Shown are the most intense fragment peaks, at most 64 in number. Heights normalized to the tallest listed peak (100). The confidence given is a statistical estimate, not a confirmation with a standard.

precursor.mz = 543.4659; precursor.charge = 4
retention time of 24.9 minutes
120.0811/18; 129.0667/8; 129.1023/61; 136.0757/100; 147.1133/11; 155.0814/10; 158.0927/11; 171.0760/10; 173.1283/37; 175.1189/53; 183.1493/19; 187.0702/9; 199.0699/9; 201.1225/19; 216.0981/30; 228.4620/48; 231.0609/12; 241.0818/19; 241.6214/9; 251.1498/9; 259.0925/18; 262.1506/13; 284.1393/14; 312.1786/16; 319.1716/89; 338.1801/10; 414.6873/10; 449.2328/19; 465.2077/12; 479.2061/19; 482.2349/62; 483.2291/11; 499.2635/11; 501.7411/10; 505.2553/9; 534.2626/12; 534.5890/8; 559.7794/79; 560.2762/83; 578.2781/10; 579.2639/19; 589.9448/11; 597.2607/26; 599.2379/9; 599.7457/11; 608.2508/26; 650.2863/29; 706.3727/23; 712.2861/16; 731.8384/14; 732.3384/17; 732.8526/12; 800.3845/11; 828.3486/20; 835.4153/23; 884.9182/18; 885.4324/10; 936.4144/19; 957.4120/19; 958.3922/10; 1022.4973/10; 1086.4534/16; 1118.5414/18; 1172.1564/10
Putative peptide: KFNHDGEEEEEDDDYGSR (0.99)
Elemental formula: C88H123N25O40
Share of listed intensity explained: 36%
Bonds covered: 10 of 17
Species: Homo sapiens
Neutral mass: 2169.834 Da
Order not shown by the fragments: K1-E7, E11-D12
Explained peaks:
120.0811	immonium F
136.0757	immonium Y
158.0927	y1-NH3
175.1189	y1
241.6214	y4++
262.1506	y2
319.1716	y3
414.6873	b7++
465.2077	y4-NH3
479.2061	b8++
482.2349	y4
597.2607	y5
599.2379	b10-H2O++
608.2508	b10++
712.2861	y6
957.4120	b8
1086.4534	b9
Apparently also in the isolation window: LSGAAPAHSAADPWEKEHHR (4+), giving b2 201.1225, y2 312.1786, y3 449.2328, y4 578.2781, y5 706.3727, y6 835.4153, y8 1118.5414

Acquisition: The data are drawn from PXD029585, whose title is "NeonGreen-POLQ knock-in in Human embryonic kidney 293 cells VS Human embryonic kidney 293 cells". Source organism: Homo sapiens. Protein digestion was performed with trypsin. Peptides were fragmented with HCD and the spectra were recorded on Orbitrap Exploris 480.